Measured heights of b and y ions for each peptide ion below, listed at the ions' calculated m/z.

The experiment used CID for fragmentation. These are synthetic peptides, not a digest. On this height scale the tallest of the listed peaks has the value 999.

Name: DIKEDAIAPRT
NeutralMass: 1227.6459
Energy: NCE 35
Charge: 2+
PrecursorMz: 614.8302
mz: [557.341, 500.775, 444.257, 872.447, 373.219, 555.301, 743.405, 628.378, 601.283, 486.256, 785.404, 856.441, 672.320, 1000.542, 357.213, 477.251, 229.118, 276.167, 428.724]
h: [999, 639, 340, 330, 210, 210, 210, 200, 120, 100, 100, 90, 40, 40, 30, 20, 10, 10, 10]
annotation: ["y_5", "y_9++", "y_4", "y_8", "y_3", "b_10++", "y_7", "y_6", "b_5", "b_4", "b_7", "b_8", "b_6", "y_9", "b_3", "b_9++", "b_2", "y_2", "b_8++"]

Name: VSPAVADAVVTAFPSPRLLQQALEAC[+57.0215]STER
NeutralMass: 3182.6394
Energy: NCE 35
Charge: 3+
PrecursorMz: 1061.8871
mz: [978.502, 1187.613, 1138.079, 1052.036, 1087.555, 1365.698, 1330.179, 1272.666, 810.436, 909.504, 1228.657, 1415.232, 723.309, 886.460, 965.436, 1010.552, 1231.176, 852.352, 1036.473, 1266.695, 1499.277, 525.303, 711.367, 929.976, 454.266, 1110.113, 1164.531, 1166.655, 1292.590, 1405.674, 652.272, 833.452, 837.933, 889.994, 946.536, 1081.589, 1237.147, 1325.710, 426.679, 640.330, 703.341, 1390.226, 1412.742, 1440.750, 1450.750, 355.198, 492.241, 1074.594, 1505.271, 646.799, 1346.710]
h: [999, 629, 609, 569, 450, 430, 300, 190, 170, 150, 140, 120, 110, 110, 110, 110, 90, 80, 80, 80, 80, 70, 70, 70, 60, 50, 50, 50, 50, 50, 40, 40, 40, 40, 40, 40, 40, 40, 30, 30, 30, 30, 30, 30, 30, 20, 20, 20, 20, 10, 10]
annotation: ["y_17++", "y_21++", "y_20++", "y_18++", "y_19++", "y_25++", "y_24++", "y_23++", "b_9", "b_10", "b_13", "y_26++", "y_6", "y_15++", "y_8", "b_11", "b_24++", "y_7", "y_9", "b_25++", "y_28++", "b_6", "b_8", "y_16++", "b_5", "b_22++", "y_10", "b_23++", "y_11", "y_12", "y_5", "b_17++", "y_14++", "b_18++", "b_19++", "b_12", "y_22++", "b_14", "y_7++", "b_7", "y_12++", "b_27++", "b_15", "b_28++", "y_27++", "b_4", "y_4", "b_21++", "b_29++", "y_11++", "b_26++"]

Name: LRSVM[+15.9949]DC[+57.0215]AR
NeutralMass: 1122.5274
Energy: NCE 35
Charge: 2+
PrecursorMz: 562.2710
mz: [406.187, 718.355, 521.214, 854.349]
h: [999, 699, 300, 200]
annotation: ["y_3", "b_6", "y_4", "y_7"]

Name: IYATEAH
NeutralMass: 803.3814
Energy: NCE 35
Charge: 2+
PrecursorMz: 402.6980
mz: [528.241, 277.155, 457.204, 691.305, 348.192]
h: [999, 534, 116, 116, 70]
annotation: ["y_5", "b_2", "y_4", "y_6", "b_3"]

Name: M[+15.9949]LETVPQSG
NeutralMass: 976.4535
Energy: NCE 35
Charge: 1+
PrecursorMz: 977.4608
mz: [590.285, 388.183, 902.429, 390.169, 487.251, 815.397, 491.217, 588.299, 717.341]
h: [999, 953, 292, 108, 92, 77, 46, 46, 31]
annotation: ["b_5", "y_4", "b_8", "b_3", "y_5", "b_7", "b_4", "y_6", "y_7"]

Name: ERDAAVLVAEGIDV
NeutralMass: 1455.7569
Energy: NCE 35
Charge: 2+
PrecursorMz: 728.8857
mz: [854.473, 603.298, 670.346, 642.321, 556.291, 612.833, 815.451, 925.510, 755.405, 702.367, 1054.553, 1111.574, 532.261, 1224.658, 543.252, 403.219, 527.780, 233.113, 914.519, 286.151, 427.740, 472.215, 664.364, 346.197, 401.178, 463.259, 985.556, 1056.594]
h: [999, 689, 470, 430, 380, 380, 320, 310, 280, 270, 270, 200, 160, 130, 100, 70, 60, 50, 50, 40, 30, 30, 30, 20, 20, 20, 20, 20]
annotation: ["b_8", "y_6", "b_13++", "b_6", "b_11++", "b_12++", "y_8", "b_9", "b_7", "y_7", "b_10", "b_11", "y_5", "b_12", "b_5", "y_4", "b_10++", "y_2", "y_9", "b_2", "b_8++", "b_4", "y_13++", "y_3", "b_3", "b_9++", "y_10", "y_11"]

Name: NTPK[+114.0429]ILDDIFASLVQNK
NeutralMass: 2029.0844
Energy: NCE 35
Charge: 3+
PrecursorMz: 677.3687
mz: [488.283, 908.004, 688.399, 821.446, 771.912, 759.436, 906.504, 885.475, 601.367, 715.370, 389.214, 636.335, 562.801, 942.497, 453.756, 261.156, 668.373, 1124.595, 216.098, 1011.511, 781.457, 506.259, 555.289, 896.484, 380.222, 391.232, 510.298, 567.811, 625.325, 738.409, 859.478, 1271.663, 244.645, 344.703, 958.528, 1019.588, 1342.700]
h: [999, 649, 509, 490, 480, 420, 410, 320, 300, 280, 260, 250, 230, 190, 140, 130, 120, 110, 80, 80, 60, 50, 40, 40, 20, 20, 20, 20, 20, 20, 20, 20, 10, 10, 10, 10, 10]
annotation: ["y_4", "y_15++", "y_6", "b_14++", "b_13++", "y_7", "y_8", "b_15++", "y_5", "b_12++", "y_3", "b_10++", "b_9++", "b_16++", "y_8++", "y_2", "b_5", "b_9", "b_2", "b_8", "b_6", "b_8++", "b_4", "b_7", "y_7++", "b_6++", "y_9++", "y_10++", "y_11++", "y_13++", "y_14++", "b_10", "y_4++", "y_6++", "y_16++", "y_9", "b_11"]

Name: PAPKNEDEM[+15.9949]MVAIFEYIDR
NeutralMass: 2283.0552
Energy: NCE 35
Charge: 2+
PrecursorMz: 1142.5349
mz: [1058.490, 1026.526, 842.404, 1125.594, 1532.712, 955.488, 752.357, 1256.634, 1258.544, 566.293, 1647.739, 881.400, 1403.670, 695.336, 1094.008, 1329.581, 1442.665, 1890.825, 1028.435, 1718.776, 637.330, 824.373, 945.916, 1009.964, 1776.782, 997.966, 1589.734]
h: [999, 589, 240, 170, 160, 120, 100, 90, 90, 80, 80, 60, 60, 50, 50, 50, 50, 50, 40, 40, 30, 30, 30, 30, 30, 20, 20]
annotation: ["y_17++", "y_8", "y_6", "y_9", "y_12", "y_7", "b_7", "y_10", "b_11", "y_4", "y_13", "b_8", "y_11", "y_5", "y_18++", "b_12", "b_13", "y_15", "b_9", "b_15", "b_6", "y_13++", "y_15++", "y_16++", "y_14", "b_17++", "b_14"]

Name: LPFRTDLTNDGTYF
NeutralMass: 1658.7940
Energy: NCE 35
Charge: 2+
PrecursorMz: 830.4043
mz: [747.865, 730.388, 1173.590, 1331.659, 716.289, 843.472, 725.336, 1058.563, 944.520, 329.150, 773.862, 666.333, 587.299, 817.336, 1230.611, 602.246, 514.314, 615.361, 930.420, 487.219, 651.802, 1146.495, 1045.447, 1302.596, 1449.664, 1494.722, 430.197, 358.213]
h: [999, 674, 599, 599, 524, 500, 450, 425, 400, 325, 300, 275, 187, 187, 162, 137, 112, 112, 100, 75, 50, 50, 37, 37, 37, 37, 25, 12]
annotation: ["b_13++", "b_6", "b_10", "b_12", "y_6", "b_7", "y_12++", "b_9", "b_8", "y_2", "y_13++", "b_12++", "b_10++", "y_7", "b_11", "y_5", "b_4", "b_5", "y_8", "y_4", "y_11++", "y_10", "y_9", "y_11", "y_12", "b_13", "y_3", "b_3"]

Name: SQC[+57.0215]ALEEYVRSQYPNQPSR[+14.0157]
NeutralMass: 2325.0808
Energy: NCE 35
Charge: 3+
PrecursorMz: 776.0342
mz: [754.884, 1056.002, 975.987, 712.374, 977.442, 807.865, 726.333, 875.437, 623.818, 883.926, 819.405, 940.469, 673.352, 356.690, 373.219, 618.788, 1080.467, 438.222, 913.412, 560.250, 1090.528, 1614.722, 501.278, 615.321, 662.304, 689.292, 981.398, 1451.658, 376.129, 447.166, 545.767, 818.335, 1236.568, 502.251, 856.391, 1025.968, 1069.484, 1003.496]
h: [999, 879, 679, 599, 500, 390, 320, 310, 230, 230, 200, 160, 130, 110, 110, 100, 90, 80, 70, 60, 50, 50, 40, 40, 40, 40, 40, 40, 30, 30, 30, 30, 30, 20, 20, 20, 20, 10]
annotation: ["y_12++", "y_17++", "y_16++", "y_6", "b_16++", "b_13++", "b_12++", "y_7", "y_10++", "y_14++", "y_13++", "y_15++", "y_11++", "y_6++", "y_3", "b_10++", "b_9", "y_7++", "b_15++", "b_5", "y_9", "b_13", "y_4", "y_5", "b_11++", "b_6", "b_8", "b_12", "b_3", "b_4", "y_9++", "b_7", "b_10", "y_8++", "b_14++", "b_17++", "b_18++", "y_8"]

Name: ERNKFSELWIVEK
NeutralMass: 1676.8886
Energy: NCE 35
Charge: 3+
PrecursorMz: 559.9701
mz: [674.387, 488.308, 675.357, 787.471, 502.277, 375.224, 394.239, 595.801, 652.343, 338.182, 701.878, 916.514, 446.220, 276.155, 766.399, 639.858, 528.289, 891.432, 1003.546, 1004.516, 286.151, 774.930, 762.389, 264.648, 381.698, 458.761, 575.811, 696.880, 400.194]
h: [999, 579, 500, 400, 320, 230, 210, 170, 160, 130, 130, 130, 110, 100, 100, 80, 70, 70, 60, 60, 50, 50, 40, 30, 30, 30, 20, 20, 10]
annotation: ["y_5", "y_4", "b_5", "y_6", "y_8++", "y_3", "y_6++", "b_9++", "b_10++", "b_5++", "b_11++", "y_7", "b_7++", "y_2", "b_12++", "y_10++", "b_4", "b_7", "y_8", "b_8", "b_2", "y_12++", "b_6", "b_4++", "b_6++", "y_7++", "y_9++", "y_11++", "b_3"]